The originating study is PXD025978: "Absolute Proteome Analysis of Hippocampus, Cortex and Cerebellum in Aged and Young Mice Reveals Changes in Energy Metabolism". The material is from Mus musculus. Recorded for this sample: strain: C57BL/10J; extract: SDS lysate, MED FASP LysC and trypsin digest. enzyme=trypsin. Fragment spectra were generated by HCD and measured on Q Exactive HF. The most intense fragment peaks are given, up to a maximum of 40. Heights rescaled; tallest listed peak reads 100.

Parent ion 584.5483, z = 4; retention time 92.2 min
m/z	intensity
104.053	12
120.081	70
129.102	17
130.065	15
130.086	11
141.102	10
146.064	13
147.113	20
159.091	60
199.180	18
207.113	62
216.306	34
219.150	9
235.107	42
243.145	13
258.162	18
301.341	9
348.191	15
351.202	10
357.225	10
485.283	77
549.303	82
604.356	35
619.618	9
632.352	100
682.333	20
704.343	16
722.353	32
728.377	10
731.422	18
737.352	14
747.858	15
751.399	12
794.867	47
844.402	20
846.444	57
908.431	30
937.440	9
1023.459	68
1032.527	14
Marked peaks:
682.333: y12++
747.858: y13++ +M
728.377: b6
104.053: immonium M
Best match: KEDLELIMTEMEISRAAAER - weak, 60%
Measured neutral mass: 2334.164 Da